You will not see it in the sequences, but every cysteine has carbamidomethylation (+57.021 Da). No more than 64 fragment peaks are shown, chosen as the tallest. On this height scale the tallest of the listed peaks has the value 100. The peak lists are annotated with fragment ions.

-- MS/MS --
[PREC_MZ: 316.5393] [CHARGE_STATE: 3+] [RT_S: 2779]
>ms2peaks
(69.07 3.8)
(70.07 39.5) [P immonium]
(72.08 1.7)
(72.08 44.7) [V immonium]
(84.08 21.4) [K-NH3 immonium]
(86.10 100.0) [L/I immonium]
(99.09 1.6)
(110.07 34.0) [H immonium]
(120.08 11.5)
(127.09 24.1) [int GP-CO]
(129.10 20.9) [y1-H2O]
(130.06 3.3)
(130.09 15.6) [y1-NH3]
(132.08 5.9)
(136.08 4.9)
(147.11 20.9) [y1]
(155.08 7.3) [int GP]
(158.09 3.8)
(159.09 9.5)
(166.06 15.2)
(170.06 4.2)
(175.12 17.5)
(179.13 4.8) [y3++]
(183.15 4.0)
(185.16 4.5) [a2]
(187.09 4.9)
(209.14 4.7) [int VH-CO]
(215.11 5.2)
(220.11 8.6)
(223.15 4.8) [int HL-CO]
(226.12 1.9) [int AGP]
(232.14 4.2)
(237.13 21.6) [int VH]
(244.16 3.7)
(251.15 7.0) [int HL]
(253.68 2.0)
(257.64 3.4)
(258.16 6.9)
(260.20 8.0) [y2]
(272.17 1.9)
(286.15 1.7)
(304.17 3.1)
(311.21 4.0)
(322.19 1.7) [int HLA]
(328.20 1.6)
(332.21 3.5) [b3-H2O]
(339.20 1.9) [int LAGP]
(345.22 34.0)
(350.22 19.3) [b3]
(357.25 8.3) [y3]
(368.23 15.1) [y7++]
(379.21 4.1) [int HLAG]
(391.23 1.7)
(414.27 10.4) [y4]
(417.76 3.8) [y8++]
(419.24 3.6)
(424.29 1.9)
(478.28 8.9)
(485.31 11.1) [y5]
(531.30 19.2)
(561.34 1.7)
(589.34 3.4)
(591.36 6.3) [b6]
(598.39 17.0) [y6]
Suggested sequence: LVHLAGPLK
Posterior probability: 99%
Not ruled out: none close
Molecular formula: C45H78N12O10
Precursor error: -0.3 ppm
Intensity explained: 70%
Protein: Transmembrane protein 43 (MEDL_10933, A0A8S3QMJ4)
Protein positions: 94-102
Organism: Mytilus edulis
Observed mass: 946.596 Da

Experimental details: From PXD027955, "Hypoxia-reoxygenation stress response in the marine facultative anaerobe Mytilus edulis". The sample was obtained from Mytilus edulis. Sample details: material: digestive gland mitochondria; extract: phosphoprotein enrichment; treatment: normoxic control. Proteolysis was carried out with trypsin. Acquired on Q Exactive.